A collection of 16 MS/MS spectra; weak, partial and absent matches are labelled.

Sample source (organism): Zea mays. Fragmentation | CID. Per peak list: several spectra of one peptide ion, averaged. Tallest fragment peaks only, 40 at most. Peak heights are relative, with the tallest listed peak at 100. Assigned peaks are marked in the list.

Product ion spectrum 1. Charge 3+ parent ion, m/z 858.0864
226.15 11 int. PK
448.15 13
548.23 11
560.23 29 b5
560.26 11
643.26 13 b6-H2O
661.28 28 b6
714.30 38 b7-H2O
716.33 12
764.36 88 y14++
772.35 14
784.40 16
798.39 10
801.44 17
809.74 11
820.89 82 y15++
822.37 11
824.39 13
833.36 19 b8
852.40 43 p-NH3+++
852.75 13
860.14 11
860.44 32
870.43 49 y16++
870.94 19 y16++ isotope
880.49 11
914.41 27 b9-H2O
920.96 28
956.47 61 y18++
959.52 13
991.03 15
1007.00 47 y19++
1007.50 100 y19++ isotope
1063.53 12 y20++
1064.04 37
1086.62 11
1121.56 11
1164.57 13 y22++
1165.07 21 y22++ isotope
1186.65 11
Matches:
- [Acetyl]-AMSDLTATVIPKPDGADDESVEIR - 0.90

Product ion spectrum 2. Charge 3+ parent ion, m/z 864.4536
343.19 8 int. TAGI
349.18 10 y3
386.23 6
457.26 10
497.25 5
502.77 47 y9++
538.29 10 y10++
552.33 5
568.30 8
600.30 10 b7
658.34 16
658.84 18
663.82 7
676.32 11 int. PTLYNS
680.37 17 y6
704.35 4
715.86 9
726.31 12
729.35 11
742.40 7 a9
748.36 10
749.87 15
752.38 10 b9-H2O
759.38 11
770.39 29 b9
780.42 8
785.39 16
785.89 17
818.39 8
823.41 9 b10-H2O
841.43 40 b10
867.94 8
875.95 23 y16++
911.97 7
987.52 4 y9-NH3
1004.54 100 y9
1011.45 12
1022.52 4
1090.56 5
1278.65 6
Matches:
- ATAGIADGLAPTLYNSAPQVALFSSR - 0.90

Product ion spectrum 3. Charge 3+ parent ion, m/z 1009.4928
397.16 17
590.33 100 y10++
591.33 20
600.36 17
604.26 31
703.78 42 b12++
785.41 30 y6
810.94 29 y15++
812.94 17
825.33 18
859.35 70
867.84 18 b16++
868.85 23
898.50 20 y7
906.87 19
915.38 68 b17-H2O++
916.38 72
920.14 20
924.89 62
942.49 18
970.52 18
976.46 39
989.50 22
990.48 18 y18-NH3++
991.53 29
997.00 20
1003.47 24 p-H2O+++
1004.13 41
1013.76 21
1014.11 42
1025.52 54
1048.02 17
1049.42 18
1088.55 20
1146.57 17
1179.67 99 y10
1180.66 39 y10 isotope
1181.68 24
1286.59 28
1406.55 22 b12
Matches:
- AVYHMPTTENDM[Oxidation]PSGSIPLALQSLFYK - 0.30
- AVYHM[Oxidation]PTTENDMPSGSIPLALQSLFYK - 0.25

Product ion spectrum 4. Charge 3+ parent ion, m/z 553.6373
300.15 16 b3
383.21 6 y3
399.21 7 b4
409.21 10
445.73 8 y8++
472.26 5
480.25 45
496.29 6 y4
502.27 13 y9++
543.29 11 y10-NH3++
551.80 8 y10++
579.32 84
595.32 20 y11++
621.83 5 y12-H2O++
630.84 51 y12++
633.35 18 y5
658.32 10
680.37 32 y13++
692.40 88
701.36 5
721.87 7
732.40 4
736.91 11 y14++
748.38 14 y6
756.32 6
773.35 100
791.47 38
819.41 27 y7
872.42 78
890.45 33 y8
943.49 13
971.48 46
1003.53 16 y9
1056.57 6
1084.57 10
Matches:
- DALVASVLAADHLAHR - 0.99

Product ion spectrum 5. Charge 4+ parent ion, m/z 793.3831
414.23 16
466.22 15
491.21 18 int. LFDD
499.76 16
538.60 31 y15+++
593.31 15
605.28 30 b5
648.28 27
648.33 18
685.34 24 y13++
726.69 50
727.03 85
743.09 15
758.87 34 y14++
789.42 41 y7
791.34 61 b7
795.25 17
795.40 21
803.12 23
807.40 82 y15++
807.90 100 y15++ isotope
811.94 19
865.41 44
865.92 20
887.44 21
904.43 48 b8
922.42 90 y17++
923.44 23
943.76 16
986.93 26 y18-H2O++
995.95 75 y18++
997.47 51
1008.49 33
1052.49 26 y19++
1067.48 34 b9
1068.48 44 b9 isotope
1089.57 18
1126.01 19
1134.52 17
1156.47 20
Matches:
- ALYQEADIYLFDDPFSAVDAHTGSHLFK - 0.90

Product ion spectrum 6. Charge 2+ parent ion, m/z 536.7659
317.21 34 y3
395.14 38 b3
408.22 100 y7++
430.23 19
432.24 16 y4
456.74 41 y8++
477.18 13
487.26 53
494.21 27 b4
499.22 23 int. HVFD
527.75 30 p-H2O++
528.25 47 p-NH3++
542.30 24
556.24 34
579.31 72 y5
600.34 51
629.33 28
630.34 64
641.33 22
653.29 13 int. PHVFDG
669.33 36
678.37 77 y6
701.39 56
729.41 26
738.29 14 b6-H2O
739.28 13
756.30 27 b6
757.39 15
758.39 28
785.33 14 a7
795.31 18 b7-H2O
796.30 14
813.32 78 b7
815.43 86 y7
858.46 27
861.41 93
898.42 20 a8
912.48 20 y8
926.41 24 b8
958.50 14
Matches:
- C[Carbamidomethyl]PHVFDGIK - 0.99

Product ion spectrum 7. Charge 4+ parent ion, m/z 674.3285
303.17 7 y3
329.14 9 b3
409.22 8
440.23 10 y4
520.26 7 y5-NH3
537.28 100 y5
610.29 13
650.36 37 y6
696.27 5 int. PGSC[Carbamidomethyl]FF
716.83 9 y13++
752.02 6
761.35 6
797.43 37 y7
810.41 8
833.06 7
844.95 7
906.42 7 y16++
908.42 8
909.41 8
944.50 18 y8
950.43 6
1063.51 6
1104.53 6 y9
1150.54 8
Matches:
- AQELFFFHELSPGSC[Carbamidomethyl]FFLPHGAR - 0.90

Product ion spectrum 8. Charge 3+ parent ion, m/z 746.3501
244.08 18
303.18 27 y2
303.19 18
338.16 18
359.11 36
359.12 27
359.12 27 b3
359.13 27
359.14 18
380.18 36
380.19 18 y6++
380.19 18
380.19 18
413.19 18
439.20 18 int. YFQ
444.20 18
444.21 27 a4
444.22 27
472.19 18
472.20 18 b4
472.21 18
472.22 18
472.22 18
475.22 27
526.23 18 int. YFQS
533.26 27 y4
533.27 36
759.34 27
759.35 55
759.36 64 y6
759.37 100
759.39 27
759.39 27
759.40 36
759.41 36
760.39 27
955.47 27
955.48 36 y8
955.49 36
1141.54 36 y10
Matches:
- DQDIYFQSVADPVPETEQR - 0.90

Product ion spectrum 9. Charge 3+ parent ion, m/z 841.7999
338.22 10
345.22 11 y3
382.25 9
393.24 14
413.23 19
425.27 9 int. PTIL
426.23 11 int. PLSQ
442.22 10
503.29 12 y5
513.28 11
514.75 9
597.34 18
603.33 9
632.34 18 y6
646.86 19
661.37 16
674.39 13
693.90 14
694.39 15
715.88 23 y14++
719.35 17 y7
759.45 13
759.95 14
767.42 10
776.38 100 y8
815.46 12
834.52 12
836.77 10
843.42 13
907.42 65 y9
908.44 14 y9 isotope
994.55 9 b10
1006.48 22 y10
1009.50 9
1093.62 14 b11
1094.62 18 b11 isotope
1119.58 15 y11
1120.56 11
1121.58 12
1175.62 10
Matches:
- AVPLSQVELGVPTILVMGSEGTGLR - 0.90

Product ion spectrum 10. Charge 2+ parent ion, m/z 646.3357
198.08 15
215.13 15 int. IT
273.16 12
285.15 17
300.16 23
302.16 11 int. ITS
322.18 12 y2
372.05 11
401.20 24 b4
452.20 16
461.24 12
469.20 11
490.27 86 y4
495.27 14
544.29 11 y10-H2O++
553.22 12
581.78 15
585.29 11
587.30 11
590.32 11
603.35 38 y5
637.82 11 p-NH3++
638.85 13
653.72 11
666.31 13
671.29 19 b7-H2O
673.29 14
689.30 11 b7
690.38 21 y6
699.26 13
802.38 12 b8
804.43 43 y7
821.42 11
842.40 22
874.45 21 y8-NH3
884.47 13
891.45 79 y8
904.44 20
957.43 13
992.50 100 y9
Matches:
- DAITSNSIPAFR - 0.99

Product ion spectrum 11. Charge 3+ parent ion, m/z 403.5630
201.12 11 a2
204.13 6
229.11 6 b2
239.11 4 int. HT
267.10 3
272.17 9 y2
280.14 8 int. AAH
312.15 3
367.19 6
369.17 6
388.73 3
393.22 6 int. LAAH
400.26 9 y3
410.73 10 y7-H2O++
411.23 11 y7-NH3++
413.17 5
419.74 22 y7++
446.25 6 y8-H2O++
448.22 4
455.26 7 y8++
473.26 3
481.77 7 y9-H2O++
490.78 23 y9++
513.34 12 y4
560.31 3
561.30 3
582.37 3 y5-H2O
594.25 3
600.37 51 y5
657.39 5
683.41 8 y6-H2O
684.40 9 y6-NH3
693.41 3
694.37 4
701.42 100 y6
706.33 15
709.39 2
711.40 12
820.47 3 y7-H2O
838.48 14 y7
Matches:
- DLAAHTSLKPR - 0.99

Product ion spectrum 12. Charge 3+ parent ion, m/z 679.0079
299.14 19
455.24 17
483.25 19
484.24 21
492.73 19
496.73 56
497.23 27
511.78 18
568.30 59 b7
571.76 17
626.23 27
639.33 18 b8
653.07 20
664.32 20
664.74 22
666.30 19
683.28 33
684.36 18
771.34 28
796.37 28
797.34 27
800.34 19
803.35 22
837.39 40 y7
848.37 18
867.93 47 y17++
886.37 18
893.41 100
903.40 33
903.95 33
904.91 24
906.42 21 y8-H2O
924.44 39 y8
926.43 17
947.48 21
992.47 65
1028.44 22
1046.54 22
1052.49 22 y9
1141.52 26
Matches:
- ASAAPAVAATTAQSLEESFGR - 0.90

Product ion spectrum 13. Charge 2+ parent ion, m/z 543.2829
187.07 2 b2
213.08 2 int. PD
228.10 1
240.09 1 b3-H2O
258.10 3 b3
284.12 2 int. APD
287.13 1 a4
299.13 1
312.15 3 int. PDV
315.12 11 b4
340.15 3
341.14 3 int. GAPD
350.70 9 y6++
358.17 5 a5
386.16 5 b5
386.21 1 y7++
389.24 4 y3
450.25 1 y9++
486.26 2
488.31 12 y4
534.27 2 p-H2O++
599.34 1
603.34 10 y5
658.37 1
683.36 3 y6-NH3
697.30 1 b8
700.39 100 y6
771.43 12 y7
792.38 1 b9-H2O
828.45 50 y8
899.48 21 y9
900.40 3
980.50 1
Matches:
- DAAGAPDVLTR - 0.99

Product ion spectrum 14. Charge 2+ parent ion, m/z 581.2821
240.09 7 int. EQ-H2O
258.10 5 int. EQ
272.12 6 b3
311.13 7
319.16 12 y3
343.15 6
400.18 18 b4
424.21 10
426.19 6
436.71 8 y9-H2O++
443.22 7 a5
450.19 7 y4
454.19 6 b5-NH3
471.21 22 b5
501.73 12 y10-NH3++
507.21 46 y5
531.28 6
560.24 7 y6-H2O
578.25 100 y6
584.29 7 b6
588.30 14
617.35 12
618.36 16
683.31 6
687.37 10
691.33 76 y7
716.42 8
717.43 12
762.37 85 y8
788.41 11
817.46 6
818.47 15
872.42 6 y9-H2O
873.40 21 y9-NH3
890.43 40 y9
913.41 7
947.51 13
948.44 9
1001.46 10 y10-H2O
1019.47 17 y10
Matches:
- AAEQAIAGMDGK - 0.99

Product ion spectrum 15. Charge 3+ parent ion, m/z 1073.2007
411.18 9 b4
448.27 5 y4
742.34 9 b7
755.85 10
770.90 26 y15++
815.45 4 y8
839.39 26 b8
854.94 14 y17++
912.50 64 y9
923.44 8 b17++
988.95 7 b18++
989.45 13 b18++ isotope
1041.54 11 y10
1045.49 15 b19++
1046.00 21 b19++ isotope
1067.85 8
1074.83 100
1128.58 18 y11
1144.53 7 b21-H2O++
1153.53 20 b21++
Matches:
- DPPTPAYPHIEYQPAPAMLSEPPQAALTSK - 0.90

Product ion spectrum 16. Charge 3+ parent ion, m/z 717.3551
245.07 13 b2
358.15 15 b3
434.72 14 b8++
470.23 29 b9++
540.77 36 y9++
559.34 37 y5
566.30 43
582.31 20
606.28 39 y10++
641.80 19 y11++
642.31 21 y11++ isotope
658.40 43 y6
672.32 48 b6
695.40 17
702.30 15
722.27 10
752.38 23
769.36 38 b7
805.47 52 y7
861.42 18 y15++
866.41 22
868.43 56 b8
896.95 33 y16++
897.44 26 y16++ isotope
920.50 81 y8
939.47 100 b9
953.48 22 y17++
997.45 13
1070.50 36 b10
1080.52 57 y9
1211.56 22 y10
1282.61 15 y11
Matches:
- DEIAKDPVAMC[Carbamidomethyl]DFVEALVK - 0.99